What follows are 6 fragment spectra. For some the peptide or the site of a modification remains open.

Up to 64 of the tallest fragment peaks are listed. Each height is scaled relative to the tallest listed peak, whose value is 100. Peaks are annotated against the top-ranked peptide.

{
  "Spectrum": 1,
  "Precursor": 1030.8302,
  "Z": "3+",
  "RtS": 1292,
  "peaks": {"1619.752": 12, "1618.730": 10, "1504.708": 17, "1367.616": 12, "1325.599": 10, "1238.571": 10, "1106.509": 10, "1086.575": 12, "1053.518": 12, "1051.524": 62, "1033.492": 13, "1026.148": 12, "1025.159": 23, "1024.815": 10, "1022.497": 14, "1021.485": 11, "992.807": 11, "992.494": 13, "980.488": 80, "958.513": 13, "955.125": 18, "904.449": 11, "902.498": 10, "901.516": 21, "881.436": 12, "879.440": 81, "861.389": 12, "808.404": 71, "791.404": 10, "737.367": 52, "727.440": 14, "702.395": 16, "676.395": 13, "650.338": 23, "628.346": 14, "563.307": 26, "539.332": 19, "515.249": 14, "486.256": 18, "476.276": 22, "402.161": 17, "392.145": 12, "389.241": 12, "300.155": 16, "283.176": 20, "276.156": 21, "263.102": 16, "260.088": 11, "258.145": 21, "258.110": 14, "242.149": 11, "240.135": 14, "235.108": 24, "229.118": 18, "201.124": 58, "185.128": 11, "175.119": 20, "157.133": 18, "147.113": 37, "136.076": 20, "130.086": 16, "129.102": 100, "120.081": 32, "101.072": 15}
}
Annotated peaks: [(147.113, "y1 +K"), (276.156, "y2 +E"), (389.241, "y3 +L"), (476.276, "y4 +S"), (563.307, "y5 +S"), (650.338, "y6 +S"), (737.367, "y7 +S"), (808.404, "y8 +A"), (879.440, "y9 +A"), (980.488, "y10 +T"), (1051.524, "y11 +A"), (129.102, "y1-H2O"), (130.086, "y1-NH3"), (258.145, "y2-H2O"), (881.436, "b14-H2O²⁺"), (1025.159, "p-NH3³⁺"), (157.133, "int(AL-CO)"), (185.128, "int(AL)"), (201.124, "int(SL)"), (229.118, "int(LD)"), (235.108, "int(DF-CO)"), (258.110, "int(EQ)"), (263.102, "int(DF)"), (300.155, "int(ALD)"), (392.145, "int(DFE)"), (101.072, "imm(Q)"), (120.081, "imm(F)"), (136.076, "imm(Y)")]
Rank 1: [Acetyl]-IKEKLC[Carbamidomethyl]YVALDFEQEMATAASSSSLEK - very likely
Formula: C134H216N32O47S2
Precursor mass error: -8.1 ppm
Bond coverage: 11 of 26

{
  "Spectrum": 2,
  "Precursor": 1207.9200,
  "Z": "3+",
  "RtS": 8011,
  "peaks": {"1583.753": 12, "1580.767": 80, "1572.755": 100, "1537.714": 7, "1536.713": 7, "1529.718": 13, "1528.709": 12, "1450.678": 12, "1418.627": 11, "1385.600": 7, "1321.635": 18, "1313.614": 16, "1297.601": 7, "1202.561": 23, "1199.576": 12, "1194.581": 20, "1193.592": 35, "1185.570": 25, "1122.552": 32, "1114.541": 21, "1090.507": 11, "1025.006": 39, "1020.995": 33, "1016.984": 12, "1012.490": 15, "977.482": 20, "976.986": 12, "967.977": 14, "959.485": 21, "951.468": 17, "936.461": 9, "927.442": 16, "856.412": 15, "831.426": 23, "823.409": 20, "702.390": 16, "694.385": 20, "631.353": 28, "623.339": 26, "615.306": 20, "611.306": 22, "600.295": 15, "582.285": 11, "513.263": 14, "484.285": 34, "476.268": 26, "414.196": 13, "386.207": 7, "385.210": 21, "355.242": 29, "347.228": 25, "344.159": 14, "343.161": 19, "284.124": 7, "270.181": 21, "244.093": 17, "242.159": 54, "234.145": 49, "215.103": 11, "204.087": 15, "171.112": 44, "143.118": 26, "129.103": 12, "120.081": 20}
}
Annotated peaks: [(234.145, "y2 +SK"), (347.228, "y3 +I"), (476.268, "y4 +E"), (623.339, "y5 +F"), (694.385, "y6 +A"), (823.409, "y7 +E"), (951.468, "y8 +Q"), (1114.541, "y9 +Y"), (1185.570, "y10 +A"), (1313.614, "y11 +Q"), (1528.709, "y13 +SQ"), (1580.767, "b14"), (129.103, "y1-H2O"), (927.442, "y16-H2O²⁺"), (1012.490, "y18-H2O²⁺"), (244.093, "int(AGD)"), (270.181, "int(GIV)"), (120.081, "imm(F)"), (1529.718, "y13+i")]
Rank 1: YRYLAEVAAGDDKKGIVDQ[Deamidated]SQQAYQEAFEISK - toss-up / YRYLAEVAAGDDKKGIVDQSQQAYQEAFEISK selected as M+1 - long shot / YRYLAEVAAGDDKKGIVDQSQ[Deamidated]QAYQEAFEISK - long shot
From protein: 14-3-3 protein zeta/delta (YWHAZ, P63104)
Organism: Homo sapiens

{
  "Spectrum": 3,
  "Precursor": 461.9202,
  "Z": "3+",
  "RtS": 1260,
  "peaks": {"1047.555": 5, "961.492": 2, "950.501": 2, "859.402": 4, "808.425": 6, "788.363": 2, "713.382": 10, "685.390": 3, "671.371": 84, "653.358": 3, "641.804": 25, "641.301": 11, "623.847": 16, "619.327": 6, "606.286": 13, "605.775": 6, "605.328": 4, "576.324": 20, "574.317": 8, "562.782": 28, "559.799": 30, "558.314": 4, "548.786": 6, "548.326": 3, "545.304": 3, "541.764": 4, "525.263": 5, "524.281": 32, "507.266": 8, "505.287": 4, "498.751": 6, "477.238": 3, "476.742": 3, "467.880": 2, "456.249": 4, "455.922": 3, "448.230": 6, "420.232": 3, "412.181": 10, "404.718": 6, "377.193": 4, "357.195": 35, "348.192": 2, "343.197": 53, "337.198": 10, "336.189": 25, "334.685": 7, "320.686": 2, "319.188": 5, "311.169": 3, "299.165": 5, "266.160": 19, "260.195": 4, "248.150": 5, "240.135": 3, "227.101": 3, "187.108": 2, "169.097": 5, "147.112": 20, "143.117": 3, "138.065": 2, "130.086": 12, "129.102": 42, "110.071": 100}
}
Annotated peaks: [(147.112, "y1 +K"), (260.195, "y2 +L"), (574.317, "y5 +EGQ"), (671.371, "y6 +P"), (336.189, "y6²⁺"), (808.425, "y7 +H"), (404.718, "y7²⁺"), (950.501, "y9 +AA"), (1047.555, "y10 +P"), (524.281, "y10²⁺"), (559.799, "y11²⁺ +A"), (623.847, "y12²⁺ +K"), (266.160, "b2 +HK"), (337.198, "b3 +A"), (505.287, "b5 +PA"), (576.324, "b6 +A"), (713.382, "b7 +H"), (357.195, "b7²⁺"), (498.751, "b10²⁺ +PEG"), (562.782, "b11²⁺ +Q"), (619.327, "b12²⁺ +L"), (129.102, "y1-H2O"), (130.086, "y1-NH3"), (653.358, "y6-H2O"), (248.150, "b2-H2O"), (319.188, "b3-H2O"), (558.314, "b6-H2O"), (348.192, "b7-H2O²⁺"), (548.326, "a6"), (685.390, "a7"), (456.249, "p-NH3³⁺"), (169.097, "int(AP)"), (227.101, "int(PE)"), (240.135, "int(APA)"), (311.169, "int(APAA)"), (377.193, "int(PAAH)"), (412.181, "int(PEGQ)"), (525.263, "int(PEGQL)"), (110.071, "imm(H)")]
Rank 1: HKAPAAHPEGQLK - near certain
Formula: C61H98N20O17
Precursor mass error: -2.2 ppm
Bond coverage: 11 of 12
From protein: Nucleobindin-1 (NUCB1, Q02818)
Organism: Homo sapiens

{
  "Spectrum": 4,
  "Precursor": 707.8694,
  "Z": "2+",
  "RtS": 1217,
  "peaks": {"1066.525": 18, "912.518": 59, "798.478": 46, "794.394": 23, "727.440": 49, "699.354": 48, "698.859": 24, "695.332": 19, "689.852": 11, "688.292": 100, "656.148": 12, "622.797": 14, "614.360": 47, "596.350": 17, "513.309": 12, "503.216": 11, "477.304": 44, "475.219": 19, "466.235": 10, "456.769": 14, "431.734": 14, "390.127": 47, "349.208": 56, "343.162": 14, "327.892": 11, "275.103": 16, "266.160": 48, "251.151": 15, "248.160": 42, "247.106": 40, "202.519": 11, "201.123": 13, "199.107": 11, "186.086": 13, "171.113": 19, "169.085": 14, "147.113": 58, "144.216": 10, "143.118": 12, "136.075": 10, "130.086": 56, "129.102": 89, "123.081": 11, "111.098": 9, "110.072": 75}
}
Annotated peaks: [(147.113, "y1 +K"), (248.160, "y2 +T"), (349.208, "y3 +T"), (477.304, "y4 +K"), (614.360, "y5 +H"), (727.440, "y6 +L"), (798.478, "y7 +A"), (912.518, "y8 +N"), (456.769, "y8²⁺"), (513.309, "y9²⁺ +L"), (275.103, "b2 +[Gln->pyro-Glu]-QY"), (390.127, "b3 +D"), (503.216, "b4 +L"), (688.292, "b6 +NA"), (1066.525, "b9 +LHK"), (129.102, "y1-H2O"), (130.086, "y1-NH3"), (596.350, "y5-H2O"), (247.106, "a2"), (475.219, "a4"), (698.859, "p-H2O²⁺"), (699.354, "p-NH3²⁺"), (186.086, "int(NA)"), (251.151, "int(LH)"), (266.160, "int(HK)"), (343.162, "int(DLN)"), (110.072, "imm(H)"), (136.075, "imm(Y)")]
Rank 1: [Gln->pyro-Glu]-QYDLNALHKTTK - near certain
Formula: C63H99N17O20
Precursor mass error: -0.7 ppm
Bond coverage: 10 of 11
From protein: Semenogelin-1 (SEMG1, P04279)
Organism: Homo sapiens

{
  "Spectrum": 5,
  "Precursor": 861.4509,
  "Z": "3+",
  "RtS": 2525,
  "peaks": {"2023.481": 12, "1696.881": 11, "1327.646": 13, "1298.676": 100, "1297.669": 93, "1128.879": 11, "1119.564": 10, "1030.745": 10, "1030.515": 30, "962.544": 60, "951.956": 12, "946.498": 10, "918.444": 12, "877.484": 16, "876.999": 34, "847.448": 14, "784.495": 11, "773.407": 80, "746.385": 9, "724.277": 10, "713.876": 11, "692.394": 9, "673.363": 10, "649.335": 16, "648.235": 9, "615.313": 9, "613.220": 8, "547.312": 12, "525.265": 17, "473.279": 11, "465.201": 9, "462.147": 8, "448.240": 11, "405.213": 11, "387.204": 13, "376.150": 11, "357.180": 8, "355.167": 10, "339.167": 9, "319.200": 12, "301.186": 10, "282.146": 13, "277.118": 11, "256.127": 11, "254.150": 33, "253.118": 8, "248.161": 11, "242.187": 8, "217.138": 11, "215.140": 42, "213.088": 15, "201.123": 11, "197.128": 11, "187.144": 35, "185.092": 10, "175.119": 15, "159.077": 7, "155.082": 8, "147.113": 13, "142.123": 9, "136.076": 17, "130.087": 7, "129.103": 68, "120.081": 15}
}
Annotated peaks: [(147.113, "y1 +K"), (248.161, "y2 +T"), (319.200, "y3 +A"), (448.240, "y4 +E"), (547.312, "y5 +V"), (773.407, "y7 +PE"), (387.204, "y7²⁺"), (1030.515, "y9 +EQ"), (1297.669, "y12 +PGL"), (649.335, "y12²⁺"), (876.999, "y16²⁺"), (129.103, "y1-H2O"), (130.087, "y1-NH3"), (301.186, "y3-H2O"), (1298.676, "y12+i")]
Rank 1: [Acetyl]-TGAGGGGC[Carbamidomethyl]GITLLKPGLEQPEVEATK - very likely
Formula: C110H184N30O39S
Precursor mass error: +9.7 ppm
Bond coverage: 9 of 25
From protein: Mevalonate kinase (MVK, Q03426)
Organism: Homo sapiens

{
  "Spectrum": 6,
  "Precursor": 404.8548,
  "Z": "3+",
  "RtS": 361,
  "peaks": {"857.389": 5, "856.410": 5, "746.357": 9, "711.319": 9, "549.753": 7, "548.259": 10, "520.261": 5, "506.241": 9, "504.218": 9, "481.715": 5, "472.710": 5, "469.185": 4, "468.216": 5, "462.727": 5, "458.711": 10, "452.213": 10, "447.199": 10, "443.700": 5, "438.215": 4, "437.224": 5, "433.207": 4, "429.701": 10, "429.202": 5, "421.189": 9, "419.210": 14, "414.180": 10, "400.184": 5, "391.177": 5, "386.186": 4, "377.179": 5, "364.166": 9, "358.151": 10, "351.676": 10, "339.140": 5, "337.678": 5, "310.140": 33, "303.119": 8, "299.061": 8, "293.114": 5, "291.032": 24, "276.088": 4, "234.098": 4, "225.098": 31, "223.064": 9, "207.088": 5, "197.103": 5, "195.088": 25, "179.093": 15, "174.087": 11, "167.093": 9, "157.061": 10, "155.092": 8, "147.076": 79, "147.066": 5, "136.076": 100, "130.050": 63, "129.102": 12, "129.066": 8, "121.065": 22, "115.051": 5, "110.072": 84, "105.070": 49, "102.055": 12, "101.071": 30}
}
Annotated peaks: [(147.076, "y1 +Q"), (310.140, "y2 +Y"), (447.199, "y3 +H"), (504.218, "y4 +G"), (746.357, "y6 +NK"), (506.241, "y8²⁺ +HQ"), (549.753, "y9²⁺ +S"), (339.140, "b3 +NSH"), (452.213, "b8²⁺"), (129.066, "y1-H2O"), (130.050, "y1-NH3"), (293.114, "y2-NH3"), (857.389, "y7-NH3"), (429.202, "y7-NH3²⁺"), (225.098, "b4-H2O²⁺"), (443.700, "b8-NH3²⁺"), (174.087, "a2"), (167.093, "int(GH-CO)"), (195.088, "int(GH)"), (358.151, "int(GHY)"), (437.224, "int(NKGH)"), (101.071, "imm(Q)"), (110.072, "imm(H)"), (136.076, "imm(Y)")]
Rank 1: NSHQNKGHYQ - near certain
Formula: C50H73N19O17
Precursor mass error: -0.5 ppm
Bond coverage: 8 of 9

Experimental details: The sample under study is from Homo sapiens. Note that fragmentation was by HCD.